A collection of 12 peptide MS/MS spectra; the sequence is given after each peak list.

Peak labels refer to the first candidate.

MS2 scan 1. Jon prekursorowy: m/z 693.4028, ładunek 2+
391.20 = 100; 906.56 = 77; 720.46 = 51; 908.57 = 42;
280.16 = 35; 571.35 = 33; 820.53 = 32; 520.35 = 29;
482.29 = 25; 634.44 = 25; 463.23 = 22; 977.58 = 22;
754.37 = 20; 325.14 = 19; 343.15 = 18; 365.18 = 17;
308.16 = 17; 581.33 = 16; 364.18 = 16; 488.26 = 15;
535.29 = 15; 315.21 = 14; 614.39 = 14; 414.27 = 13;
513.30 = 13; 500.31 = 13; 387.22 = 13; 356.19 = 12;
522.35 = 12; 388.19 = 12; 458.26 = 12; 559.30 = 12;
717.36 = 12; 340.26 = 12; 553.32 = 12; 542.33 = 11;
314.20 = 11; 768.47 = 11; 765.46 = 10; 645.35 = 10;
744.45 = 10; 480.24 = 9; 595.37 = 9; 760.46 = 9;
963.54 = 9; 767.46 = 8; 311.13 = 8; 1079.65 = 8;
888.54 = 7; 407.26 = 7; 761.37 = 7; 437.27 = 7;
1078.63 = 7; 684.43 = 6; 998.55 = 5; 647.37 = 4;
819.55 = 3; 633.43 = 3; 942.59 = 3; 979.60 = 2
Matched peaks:
407.26  y3+
520.35  y4+
633.43  y5+
720.46  y6+
819.55  y7+
906.56  y8+
977.58  y9+
1078.63  y10+
308.16  b3+
480.24  b5+
391.20  b4-H2O+
280.16  a3+
387.22  internal SVSL
Best match: (-17.03)-QPVTASVSLLIFK, 99%
Cleavages seen: 8 of 12
Order taken from the database: Q1-V3, I11-K13

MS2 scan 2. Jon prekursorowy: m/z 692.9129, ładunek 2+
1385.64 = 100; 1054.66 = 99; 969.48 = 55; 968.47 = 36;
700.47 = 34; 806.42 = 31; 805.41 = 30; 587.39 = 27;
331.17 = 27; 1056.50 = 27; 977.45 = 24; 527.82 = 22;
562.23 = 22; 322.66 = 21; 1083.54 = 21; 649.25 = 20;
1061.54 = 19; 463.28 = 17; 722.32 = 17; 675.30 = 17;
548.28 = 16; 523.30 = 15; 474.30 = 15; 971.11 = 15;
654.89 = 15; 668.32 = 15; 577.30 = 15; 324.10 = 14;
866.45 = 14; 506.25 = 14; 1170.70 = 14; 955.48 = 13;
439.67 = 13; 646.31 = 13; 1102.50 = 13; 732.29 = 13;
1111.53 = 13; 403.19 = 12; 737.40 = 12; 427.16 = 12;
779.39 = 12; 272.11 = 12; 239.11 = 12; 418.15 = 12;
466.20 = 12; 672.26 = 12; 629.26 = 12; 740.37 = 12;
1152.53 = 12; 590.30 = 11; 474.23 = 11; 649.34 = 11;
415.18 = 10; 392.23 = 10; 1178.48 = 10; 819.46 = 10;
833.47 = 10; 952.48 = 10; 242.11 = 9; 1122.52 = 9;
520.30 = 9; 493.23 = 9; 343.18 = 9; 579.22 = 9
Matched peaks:
587.39  y5+
700.47  y6+
1054.66  y10+
343.18  b7++
Best match: SKDPSGLLISVIR, 90%
Cleavages seen: 3 of 12
Order taken from the database: S1-D3, P4-L7, I9-R13

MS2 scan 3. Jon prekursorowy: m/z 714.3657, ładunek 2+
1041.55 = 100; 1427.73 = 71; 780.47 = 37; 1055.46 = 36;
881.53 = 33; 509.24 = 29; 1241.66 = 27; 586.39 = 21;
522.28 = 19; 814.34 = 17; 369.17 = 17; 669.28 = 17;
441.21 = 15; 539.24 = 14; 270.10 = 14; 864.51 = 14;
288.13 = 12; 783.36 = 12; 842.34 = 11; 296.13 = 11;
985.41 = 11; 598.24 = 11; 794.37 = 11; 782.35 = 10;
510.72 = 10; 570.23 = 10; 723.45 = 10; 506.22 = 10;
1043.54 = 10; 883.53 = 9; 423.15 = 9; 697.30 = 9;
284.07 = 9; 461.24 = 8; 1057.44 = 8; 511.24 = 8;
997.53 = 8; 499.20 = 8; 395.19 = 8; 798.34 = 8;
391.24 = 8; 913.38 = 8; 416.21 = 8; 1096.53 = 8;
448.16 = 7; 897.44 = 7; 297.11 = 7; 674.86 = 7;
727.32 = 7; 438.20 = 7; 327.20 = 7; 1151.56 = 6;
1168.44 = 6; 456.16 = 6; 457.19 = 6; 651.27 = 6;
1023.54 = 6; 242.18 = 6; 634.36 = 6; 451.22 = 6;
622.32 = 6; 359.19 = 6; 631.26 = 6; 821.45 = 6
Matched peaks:
586.39  y6+
723.45  y7+
780.47  y8+
881.53  y9+
1041.55  y10+
1241.66  y12+
842.34  b8+
913.38  b9+
457.19  b9++
1055.46  b11+
242.18  y2-H2O+
864.51  y9-NH3+
1023.54  y10-H2O+
270.10  b3-H2O+
369.17  b4-H2O+
1427.73  parent+
296.13  internal TGH
327.20  internal AAAI
456.16  internal C(+57.02)TGH
Best match: GETVC(+57.02)TGHAAAILK, 99%
Cleavages seen: 8 of 13
Order taken from the database: G1-E2, T3-V4, I12-K14

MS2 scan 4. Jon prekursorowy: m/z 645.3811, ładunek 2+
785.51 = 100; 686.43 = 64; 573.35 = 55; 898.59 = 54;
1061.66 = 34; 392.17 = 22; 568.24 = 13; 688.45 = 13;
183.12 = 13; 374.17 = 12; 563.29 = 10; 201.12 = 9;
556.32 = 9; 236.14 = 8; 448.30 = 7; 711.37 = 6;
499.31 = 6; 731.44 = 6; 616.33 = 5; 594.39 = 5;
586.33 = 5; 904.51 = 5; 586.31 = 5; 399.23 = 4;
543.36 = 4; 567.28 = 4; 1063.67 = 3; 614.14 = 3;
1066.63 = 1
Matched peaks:
573.35  y4+
686.43  y5+
785.51  y6+
898.59  y7+
1061.66  y8+
392.17  b3+
556.32  y4-NH3+
374.17  b3-H2O+
586.33  b5-H2O+
201.12  a2+
Best match: EVYLVLWVIR, 99%
Cleavages seen: 5 of 9
Order taken from the database: E1-V2, W7-R10

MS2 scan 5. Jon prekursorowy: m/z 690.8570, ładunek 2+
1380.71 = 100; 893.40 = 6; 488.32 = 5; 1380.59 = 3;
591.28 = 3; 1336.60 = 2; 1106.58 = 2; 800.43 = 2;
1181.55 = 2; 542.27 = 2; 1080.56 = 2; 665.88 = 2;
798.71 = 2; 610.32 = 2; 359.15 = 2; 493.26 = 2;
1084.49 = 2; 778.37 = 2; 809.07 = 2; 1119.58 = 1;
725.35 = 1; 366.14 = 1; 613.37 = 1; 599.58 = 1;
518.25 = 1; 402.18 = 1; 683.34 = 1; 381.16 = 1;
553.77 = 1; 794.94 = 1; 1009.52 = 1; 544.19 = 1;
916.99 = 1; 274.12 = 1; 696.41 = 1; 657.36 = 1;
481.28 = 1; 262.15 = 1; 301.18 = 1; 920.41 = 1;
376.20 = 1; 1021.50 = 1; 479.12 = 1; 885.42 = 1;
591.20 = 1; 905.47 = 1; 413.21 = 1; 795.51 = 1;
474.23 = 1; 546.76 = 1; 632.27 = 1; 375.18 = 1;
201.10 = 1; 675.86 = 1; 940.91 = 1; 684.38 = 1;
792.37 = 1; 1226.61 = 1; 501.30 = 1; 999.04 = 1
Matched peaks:
262.15  y2+
488.32  y4+
778.37  b6+
893.40  b7+
1119.58  b9+
1380.71  parent+
Best match: SREEYLDLLSR, 90%
Cleavages seen: 3 of 10
Order taken from the database: S1-L6, S10-R11

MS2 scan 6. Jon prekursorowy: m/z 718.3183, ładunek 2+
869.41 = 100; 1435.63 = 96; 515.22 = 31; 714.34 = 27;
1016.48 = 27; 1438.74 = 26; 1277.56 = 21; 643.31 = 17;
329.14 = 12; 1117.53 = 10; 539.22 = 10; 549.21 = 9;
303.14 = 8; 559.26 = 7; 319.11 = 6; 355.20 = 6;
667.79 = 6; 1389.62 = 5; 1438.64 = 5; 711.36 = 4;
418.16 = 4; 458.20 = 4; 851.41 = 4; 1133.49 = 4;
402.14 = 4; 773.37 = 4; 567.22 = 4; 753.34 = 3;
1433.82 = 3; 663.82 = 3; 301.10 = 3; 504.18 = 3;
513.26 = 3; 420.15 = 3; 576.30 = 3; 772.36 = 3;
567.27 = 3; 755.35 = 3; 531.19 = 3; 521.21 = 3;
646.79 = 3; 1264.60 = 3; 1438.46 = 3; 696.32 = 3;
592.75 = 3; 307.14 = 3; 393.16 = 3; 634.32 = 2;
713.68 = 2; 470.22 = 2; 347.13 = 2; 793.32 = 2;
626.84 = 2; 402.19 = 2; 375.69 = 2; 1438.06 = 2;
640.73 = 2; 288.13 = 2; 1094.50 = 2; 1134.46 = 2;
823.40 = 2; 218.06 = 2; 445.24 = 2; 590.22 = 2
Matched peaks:
303.14  y2+
515.22  y4+
643.31  y5+
772.36  y6+
869.41  y7+
1016.48  y8+
1117.53  y9+
559.26  y9++
1277.56  y10+
667.79  y11++
319.11  b3+
420.15  b4+
567.22  b5+
793.32  b7+
1133.49  b10+
851.41  y7-H2O+
301.10  b3-H2O+
402.14  b4-H2O+
549.21  b5-H2O+
539.22  a5+
1435.63  parent+
218.06  internal GC(+57.02)
355.20  internal PEK
567.27  internal PEKPD
714.34  internal PEKPDF
Best match: TGC(+57.02)TFPEKPDFH, 99%
Cleavages seen: 9 of 11
Order taken from the database: P9-D10, F11-H12

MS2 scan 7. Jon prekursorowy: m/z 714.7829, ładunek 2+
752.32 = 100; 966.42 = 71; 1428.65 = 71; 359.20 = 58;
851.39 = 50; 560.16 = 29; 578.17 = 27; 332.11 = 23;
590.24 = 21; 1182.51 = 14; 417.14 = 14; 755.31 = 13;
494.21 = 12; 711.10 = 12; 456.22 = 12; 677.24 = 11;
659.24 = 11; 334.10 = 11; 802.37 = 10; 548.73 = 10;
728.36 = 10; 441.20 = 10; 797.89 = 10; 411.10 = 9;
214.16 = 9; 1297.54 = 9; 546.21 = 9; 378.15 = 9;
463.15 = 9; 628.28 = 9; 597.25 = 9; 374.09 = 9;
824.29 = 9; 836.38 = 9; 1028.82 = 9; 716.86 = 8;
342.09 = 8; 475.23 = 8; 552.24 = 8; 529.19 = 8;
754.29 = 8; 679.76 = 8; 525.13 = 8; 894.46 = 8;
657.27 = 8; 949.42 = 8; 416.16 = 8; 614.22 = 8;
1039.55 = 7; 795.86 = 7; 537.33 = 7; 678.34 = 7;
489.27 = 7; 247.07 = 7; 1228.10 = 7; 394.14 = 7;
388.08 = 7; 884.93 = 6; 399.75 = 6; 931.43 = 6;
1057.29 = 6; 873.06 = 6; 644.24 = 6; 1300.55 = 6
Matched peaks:
359.20  y3+
752.32  y6+
851.39  y7+
966.42  y8+
1182.51  y10+
1297.54  y11+
247.07  b2+
463.15  b4+
578.17  b5+
677.24  b6+
456.22  y4-H2O+
560.16  b5-H2O+
659.24  b6-H2O+
332.11  internal DSE
Best match: MDSEDVYDDPSR, 99%
Cleavages seen: 6 of 11
Order taken from the database: S3-E4, Y7-D9, P10-R12

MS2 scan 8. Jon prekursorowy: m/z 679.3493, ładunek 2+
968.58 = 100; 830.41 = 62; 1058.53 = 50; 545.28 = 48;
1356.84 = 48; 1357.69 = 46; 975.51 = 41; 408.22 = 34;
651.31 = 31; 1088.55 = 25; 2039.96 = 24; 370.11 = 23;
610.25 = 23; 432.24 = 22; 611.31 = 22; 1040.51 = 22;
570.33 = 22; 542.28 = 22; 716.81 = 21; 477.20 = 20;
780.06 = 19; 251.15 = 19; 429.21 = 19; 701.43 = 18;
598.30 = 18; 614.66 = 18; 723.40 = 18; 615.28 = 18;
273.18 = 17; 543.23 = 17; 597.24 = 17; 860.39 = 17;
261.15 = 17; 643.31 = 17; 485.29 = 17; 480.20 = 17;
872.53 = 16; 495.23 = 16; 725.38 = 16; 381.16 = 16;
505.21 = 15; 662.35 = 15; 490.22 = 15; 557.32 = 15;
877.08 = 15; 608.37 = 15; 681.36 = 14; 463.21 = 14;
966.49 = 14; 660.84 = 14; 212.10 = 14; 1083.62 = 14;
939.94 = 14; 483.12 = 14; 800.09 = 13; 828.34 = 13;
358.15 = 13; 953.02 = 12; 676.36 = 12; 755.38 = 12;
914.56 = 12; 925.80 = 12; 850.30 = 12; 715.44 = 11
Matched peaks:
261.15  y2+
408.22  y3+
545.28  y4+
830.41  y7+
1058.53  y9+
429.21  b3+
1040.51  y9-H2O+
1357.69  parent+
Best match: IWEVIGDHFNK, 99%
Cleavages seen: 6 of 10
Order taken from the database: I1-W2, I5-D7, N10-K11

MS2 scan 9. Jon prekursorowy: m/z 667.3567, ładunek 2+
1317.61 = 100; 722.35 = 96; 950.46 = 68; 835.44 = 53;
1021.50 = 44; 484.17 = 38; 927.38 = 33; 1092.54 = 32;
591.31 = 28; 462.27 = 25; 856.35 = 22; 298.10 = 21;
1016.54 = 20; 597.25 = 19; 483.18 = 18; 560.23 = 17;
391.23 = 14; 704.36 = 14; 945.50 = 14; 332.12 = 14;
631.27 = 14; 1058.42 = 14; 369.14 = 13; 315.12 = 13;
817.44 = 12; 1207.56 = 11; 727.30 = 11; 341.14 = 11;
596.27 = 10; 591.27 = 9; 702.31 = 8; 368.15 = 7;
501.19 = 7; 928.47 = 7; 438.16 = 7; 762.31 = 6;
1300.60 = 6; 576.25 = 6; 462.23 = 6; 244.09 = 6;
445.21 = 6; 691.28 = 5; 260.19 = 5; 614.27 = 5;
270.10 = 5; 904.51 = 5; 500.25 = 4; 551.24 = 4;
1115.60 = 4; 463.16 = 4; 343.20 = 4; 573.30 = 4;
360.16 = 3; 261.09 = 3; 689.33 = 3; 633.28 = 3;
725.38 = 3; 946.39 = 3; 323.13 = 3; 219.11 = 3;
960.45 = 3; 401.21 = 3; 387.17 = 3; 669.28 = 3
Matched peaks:
462.23  y3+
591.27  y4+
704.36  y5+
817.44  y6+
945.50  y7+
1016.54  y8+
1115.60  y9+
219.11  b2+
445.21  y3-NH3+
928.47  y7-NH3+
500.25  b5-NH3+
Best match: AFVAQLLEWEK, 90%
Cleavages seen: 7 of 10
Order taken from the database: A1-F2, W9-K11

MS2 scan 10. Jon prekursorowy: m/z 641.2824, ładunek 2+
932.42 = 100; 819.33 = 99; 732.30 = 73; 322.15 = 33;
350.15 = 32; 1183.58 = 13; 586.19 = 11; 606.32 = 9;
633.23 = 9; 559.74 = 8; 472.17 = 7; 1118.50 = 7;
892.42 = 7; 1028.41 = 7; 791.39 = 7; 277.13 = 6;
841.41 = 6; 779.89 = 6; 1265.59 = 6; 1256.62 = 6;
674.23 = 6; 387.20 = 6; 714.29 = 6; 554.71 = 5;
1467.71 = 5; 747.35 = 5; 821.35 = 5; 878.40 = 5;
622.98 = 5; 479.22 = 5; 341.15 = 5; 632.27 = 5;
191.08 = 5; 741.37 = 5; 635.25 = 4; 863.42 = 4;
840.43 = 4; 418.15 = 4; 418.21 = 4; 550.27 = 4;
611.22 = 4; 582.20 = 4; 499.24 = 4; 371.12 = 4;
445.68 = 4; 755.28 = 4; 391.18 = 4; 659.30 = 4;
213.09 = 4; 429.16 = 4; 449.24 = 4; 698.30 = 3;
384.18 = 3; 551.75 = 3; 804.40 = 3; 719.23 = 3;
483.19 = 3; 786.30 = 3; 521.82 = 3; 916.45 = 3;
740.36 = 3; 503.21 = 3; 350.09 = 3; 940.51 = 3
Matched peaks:
391.18  y3+
635.25  y5+
732.30  y6+
819.33  y7+
932.42  y8+
1118.50  y9+
350.15  b2+
714.29  y6-H2O+
322.15  a2+
632.27  parent-H2O++
387.20  internal WLS
429.16  internal SPDE
Best match: YWLSPDEEDK, 99%
Cleavages seen: 6 of 9
Order taken from the database: D6-E7, E8-K10

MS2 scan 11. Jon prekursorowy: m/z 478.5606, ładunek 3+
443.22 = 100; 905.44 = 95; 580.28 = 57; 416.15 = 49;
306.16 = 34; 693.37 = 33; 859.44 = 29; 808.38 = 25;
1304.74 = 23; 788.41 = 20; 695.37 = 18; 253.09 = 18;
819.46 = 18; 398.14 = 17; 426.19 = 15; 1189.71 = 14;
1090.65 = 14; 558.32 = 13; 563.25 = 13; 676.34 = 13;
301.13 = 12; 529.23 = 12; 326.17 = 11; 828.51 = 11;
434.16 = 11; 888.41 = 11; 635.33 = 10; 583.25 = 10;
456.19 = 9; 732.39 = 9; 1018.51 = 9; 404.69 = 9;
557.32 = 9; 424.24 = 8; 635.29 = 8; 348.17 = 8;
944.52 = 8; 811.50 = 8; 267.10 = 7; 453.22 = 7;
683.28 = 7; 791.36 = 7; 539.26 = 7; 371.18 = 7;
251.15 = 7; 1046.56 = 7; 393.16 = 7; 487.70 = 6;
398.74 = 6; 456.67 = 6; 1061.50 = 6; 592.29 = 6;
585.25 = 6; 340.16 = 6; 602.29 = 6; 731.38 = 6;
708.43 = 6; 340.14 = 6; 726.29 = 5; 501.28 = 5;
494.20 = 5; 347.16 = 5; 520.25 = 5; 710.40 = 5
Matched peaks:
306.16  y2+
443.22  y3+
580.28  y4+
693.37  y5+
808.38  y6+
404.69  y6++
905.44  y7+
453.22  y7++
1018.51  y8+
253.09  b2+
416.15  b3+
529.23  b4+
426.19  y3-NH3+
563.25  y4-NH3+
676.34  y5-NH3+
791.36  y6-NH3+
888.41  y7-NH3+
398.14  b3-H2O+
301.13  internal HY
326.17  internal LPD
Best match: DHYLPDLHHMR, 99%
Cleavages seen: 8 of 10
Order taken from the database: D1-H2, M10-R11

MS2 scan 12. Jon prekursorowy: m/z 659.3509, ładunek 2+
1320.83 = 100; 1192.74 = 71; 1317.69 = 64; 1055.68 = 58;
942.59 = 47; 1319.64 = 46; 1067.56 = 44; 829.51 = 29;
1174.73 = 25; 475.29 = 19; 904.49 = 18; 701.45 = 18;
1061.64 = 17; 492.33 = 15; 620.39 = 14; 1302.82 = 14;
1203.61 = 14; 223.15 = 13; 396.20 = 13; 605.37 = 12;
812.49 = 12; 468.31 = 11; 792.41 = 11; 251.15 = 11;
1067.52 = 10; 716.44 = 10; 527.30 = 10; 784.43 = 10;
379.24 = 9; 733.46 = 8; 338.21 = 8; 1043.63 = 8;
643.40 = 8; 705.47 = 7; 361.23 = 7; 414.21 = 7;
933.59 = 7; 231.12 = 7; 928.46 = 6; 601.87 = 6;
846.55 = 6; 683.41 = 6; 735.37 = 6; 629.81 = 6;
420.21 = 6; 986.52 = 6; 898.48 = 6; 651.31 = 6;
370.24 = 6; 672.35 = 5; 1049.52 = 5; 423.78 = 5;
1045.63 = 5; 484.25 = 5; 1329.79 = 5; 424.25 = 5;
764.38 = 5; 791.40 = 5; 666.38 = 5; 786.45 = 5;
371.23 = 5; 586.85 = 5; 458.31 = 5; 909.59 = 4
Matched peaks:
791.40  y7+
396.20  y7++
904.49  y8+
1067.56  y9+
251.15  b2+
414.21  b3+
527.30  b4+
784.43  b7+
898.48  b8+
1049.52  y9-H2O+
484.25  b9-H2O++
223.15  a2+
1317.69  parent+
Best match: HIYLSGINSWK, 99%
Cleavages seen: 5 of 10
Order taken from the database: H1-I2, S5-I7, S9-K11

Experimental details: Species sampled: Mus musculus. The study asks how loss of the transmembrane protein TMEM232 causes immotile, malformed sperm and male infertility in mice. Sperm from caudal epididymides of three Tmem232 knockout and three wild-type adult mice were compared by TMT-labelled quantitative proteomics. Proteins were cut into peptides with trypsin. Run on timsTOF Pro. Multiply charged fragments may be listed at their singly charged m/z, since the data were charge-deconvoluted.